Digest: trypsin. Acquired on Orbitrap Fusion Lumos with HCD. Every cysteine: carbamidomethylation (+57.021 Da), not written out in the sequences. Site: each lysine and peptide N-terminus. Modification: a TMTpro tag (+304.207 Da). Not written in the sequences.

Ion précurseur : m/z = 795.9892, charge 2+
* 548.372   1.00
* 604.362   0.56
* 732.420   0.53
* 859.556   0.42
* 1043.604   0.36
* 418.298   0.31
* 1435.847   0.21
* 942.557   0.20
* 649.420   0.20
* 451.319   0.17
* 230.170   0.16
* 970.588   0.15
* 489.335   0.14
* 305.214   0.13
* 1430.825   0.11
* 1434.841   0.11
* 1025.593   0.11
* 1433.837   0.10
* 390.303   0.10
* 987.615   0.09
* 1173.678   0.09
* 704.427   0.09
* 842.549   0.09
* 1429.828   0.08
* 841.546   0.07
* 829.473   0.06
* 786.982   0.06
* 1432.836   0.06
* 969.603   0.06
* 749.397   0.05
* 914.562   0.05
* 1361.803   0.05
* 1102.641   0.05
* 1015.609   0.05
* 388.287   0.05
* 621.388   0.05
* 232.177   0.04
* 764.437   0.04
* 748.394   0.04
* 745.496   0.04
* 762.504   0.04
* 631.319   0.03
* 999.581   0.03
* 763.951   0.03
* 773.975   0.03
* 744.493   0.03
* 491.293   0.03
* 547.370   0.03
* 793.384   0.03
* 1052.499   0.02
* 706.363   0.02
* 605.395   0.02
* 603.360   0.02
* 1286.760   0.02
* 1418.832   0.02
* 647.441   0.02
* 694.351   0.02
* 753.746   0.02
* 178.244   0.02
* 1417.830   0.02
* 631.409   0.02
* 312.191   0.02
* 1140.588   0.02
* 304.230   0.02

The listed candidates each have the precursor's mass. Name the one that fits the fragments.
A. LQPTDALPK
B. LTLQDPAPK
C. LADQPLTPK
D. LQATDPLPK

C; LADQPLTPK.

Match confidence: 99%
Identified fragments: 305.214 is whole tag, 312.191 is int(PLT), 390.303 is a1, 418.298 is b1, 451.319 is y1, 489.335 is b2, 548.372 is y2, 604.362 is b3, 631.409 is y3-H2O, 649.420 is y3, 704.427 is a4, 732.420 is b4, 744.493 is y4-H2O, 762.504 is y4, 786.982 is prec-H2O^2+, 829.473 is b5, 841.546 is y5-H2O, 859.556 is y5, 914.562 is a6, 942.557 is b6, 969.603 is y6-H2O, 970.588 is y6-NH3, 987.615 is y6, 1015.609 is a7, 1025.593 is b7-H2O, 1043.604 is b7, 1102.641 is y7, 1173.678 is y8